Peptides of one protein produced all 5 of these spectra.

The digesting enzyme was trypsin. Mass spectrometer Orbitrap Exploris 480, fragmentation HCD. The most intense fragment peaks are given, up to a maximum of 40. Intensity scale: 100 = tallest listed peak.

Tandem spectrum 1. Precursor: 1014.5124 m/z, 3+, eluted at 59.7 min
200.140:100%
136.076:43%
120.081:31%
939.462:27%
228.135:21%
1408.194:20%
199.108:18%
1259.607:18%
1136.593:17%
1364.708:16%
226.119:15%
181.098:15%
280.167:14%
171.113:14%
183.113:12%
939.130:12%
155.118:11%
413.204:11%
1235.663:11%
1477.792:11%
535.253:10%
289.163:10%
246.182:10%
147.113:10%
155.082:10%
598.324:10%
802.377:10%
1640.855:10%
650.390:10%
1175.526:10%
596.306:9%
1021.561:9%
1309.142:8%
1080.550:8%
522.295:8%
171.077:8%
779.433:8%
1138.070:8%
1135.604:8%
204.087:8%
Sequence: NIPTVNENLENYYLEVN[Deamidated]ELEKFEVK
Estimated probability: 98%
Next best: none found
Assignments:
200.140:100% a2
136.076:43% Y immonium
120.081:31% F immonium
939.462:27% ?
228.135:21% b2
1408.194:20% ?
199.108:18% internal PT
1259.607:18% ?
1136.593:17% y9
1364.708:16% y11
226.119:15% ?
181.098:15% internal PT-18
280.167:14% ?
171.113:14% internal PT-28
183.113:12% ?
939.130:12% ?
155.118:11% ?
413.204:11% ?
1235.663:11% y10
1477.792:11% y12
535.253:10% ?
289.163:10% ?
246.182:10% y2
147.113:10% y1
155.082:10% ?
598.324:10% ?
802.377:10% ?
1640.855:10% y13
650.390:10% y5
1175.526:10% ?
596.306:9% ?
1021.561:9% y8
1309.142:8% ?
1080.550:8% y17^2
522.295:8% y4
171.077:8% ?
779.433:8% y6
1138.070:8% ?
1135.604:8% ?
204.087:8% ?

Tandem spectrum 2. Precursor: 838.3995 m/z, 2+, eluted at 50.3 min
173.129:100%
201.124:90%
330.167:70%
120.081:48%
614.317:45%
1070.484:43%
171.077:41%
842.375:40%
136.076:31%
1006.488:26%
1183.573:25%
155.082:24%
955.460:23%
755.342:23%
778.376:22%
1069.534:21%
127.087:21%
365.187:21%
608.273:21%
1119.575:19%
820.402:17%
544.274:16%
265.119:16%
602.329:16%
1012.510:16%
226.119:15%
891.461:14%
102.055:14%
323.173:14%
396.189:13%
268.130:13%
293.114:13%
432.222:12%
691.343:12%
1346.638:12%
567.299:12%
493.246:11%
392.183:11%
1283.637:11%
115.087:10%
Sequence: SLEYLDLSFN[Deamidated]QM[Oxidation]AK
Estimated probability: 95%
Next best: none found
Assignments:
173.129:100% a2
201.124:90% b2
330.167:70% b3
120.081:48% F immonium
614.317:45% ?
1070.484:43% y9
171.077:41% ?
842.375:40% y7
136.076:31% Y immonium
1006.488:26% y9-64
1183.573:25% ?
155.082:24% ?
955.460:23% y8
755.342:23% y6
778.376:22% y7-64
1069.534:21% ?
127.087:21% ?
365.187:21% y3
608.273:21% y5
1119.575:19% y10-64
820.402:17% ?
544.274:16% y5-64
265.119:16% internal EY-28
602.329:16% ?
1012.510:16% ?
226.119:15% ?
891.461:14% y8-64
102.055:14% E immonium
323.173:14% ?
396.189:13% ?
268.130:13% ?
293.114:13% internal EY
432.222:12% ?
691.343:12% y6-64
1346.638:12% y11
567.299:12% ?
493.246:11% y4
392.183:11% internal YLD
1283.637:11% ?
115.087:10% ?

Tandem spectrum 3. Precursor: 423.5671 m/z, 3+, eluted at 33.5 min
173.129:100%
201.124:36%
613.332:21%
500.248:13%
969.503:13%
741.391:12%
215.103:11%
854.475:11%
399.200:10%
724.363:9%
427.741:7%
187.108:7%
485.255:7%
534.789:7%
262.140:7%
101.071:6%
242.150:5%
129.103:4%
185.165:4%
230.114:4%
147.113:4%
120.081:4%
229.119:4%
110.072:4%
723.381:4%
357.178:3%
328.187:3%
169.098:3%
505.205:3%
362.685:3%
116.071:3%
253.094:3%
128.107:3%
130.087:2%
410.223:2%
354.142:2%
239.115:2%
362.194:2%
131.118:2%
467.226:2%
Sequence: SLVDLQLTHN[Deamidated]K
Estimated probability: 99%
Next best: none found
Assignments:
173.129:100% a2
201.124:36% b2
613.332:21% y5
500.248:13% y4
969.503:13% y8
741.391:12% y6
215.103:11% internal VD
854.475:11% y7
399.200:10% y3
724.363:9% y6-17
427.741:7% y7^2
187.108:7% internal VD-28
485.255:7% y8^2
534.789:7% y9^2
262.140:7% y2
101.071:6% Q immonium
242.150:5% internal LQ
129.103:4% y1-18
185.165:4% ?
230.114:4% ?
147.113:4% y1
120.081:4% ?
229.119:4% internal DL
110.072:4% H immonium
723.381:4% y6-18
357.178:3% internal DLQ
328.187:3% internal LVD
169.098:3% ?
505.205:3% ?
362.685:3% y6-17^2
116.071:3% ?
253.094:3% internal HN[Deamidated]
128.107:3% ?
130.087:2% y1-17
410.223:2% ?
354.142:2% internal THN[Deamidated]
239.115:2% internal TH
362.194:2% y6-18^2
131.118:2% ?
467.226:2% internal LTHN[Deamidated]

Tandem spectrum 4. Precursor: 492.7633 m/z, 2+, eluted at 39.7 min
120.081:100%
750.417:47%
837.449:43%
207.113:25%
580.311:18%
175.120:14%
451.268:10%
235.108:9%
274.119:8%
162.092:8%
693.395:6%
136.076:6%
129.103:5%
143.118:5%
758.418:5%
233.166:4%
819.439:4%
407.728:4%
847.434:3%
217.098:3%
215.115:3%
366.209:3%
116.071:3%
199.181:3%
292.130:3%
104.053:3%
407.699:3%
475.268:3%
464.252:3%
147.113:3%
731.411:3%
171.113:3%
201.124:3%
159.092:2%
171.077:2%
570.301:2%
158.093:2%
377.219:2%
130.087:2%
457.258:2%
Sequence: FSGLQ[Deamidated]YLR
Estimated probability: 99%
Next best: none found
Assignments:
120.081:100% F immonium
750.417:47% y6
837.449:43% y7
207.113:25% a2
580.311:18% y4
175.120:14% y1
451.268:10% y3
235.108:9% b2
274.119:8% b3-18
162.092:8% ?
693.395:6% y5
136.076:6% Y immonium
129.103:5% ?
143.118:5% internal GL-28
758.418:5% ?
233.166:4% ?
819.439:4% y7-18
407.728:4% ?
847.434:3% ?
217.098:3% b2-18
215.115:3% ?
366.209:3% ?
116.071:3% ?
199.181:3% ?
292.130:3% b3
104.053:3% ?
407.699:3% ?
475.268:3% ?
464.252:3% ?
147.113:3% ?
731.411:3% ?
171.113:3% internal GL
201.124:3% ?
159.092:2% ?
171.077:2% ?
570.301:2% ?
158.093:2% y1-17
377.219:2% ?
130.087:2% ?
457.258:2% ?

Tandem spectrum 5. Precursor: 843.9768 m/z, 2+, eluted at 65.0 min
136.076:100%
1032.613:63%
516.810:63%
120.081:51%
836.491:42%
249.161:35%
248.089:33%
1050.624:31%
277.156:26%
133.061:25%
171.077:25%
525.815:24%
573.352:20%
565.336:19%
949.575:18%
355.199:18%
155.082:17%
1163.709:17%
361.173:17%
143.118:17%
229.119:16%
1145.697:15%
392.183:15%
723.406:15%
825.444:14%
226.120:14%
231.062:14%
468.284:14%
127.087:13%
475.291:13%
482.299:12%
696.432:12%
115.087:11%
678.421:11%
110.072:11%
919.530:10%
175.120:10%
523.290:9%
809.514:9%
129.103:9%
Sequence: LPSGLPASLLTLYLDN
Estimated probability: 99%
Next best: none found
Assignments:
136.076:100% Y immonium
1032.613:63% b11-18
516.810:63% ?
120.081:51% ?
836.491:42% b9
249.161:35% internal LY-28
248.089:33% y2
1050.624:31% b11
277.156:26% internal LY
133.061:25% y1
171.077:25% ?
525.815:24% ?
573.352:20% ?
565.336:19% b6
949.575:18% b10
355.199:18% b4
155.082:17% ?
1163.709:17% b12
361.173:17% y3
143.118:17% ?
229.119:16% internal LD
1145.697:15% b12-18
392.183:15% internal YLD
723.406:15% b8
825.444:14% ?
226.120:14% ?
231.062:14% y2-17
468.284:14% b5
127.087:13% ?
475.291:13% ?
482.299:12% internal PASLL
696.432:12% ?
115.087:11% ?
678.421:11% ?
110.072:11% ?
919.530:10% ?
175.120:10% ?
523.290:9% internal PSGLPA
809.514:9% ?
129.103:9% ?

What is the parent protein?
Lumican (LUM, A0A8C8WNA7, Panthera leo).

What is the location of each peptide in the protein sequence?
SLVDLQLTHNK (139-149), SLEYLDLSFNQMAK (186-199), LPSGLPASLLTLYLDN (200-215), FSGLQYLR (229-236), NIPTVNENLENYYLEVNELEKFEVK (269-293).

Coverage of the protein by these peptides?
Residues covered: 74; residues in the protein: 339; coverage: 22%.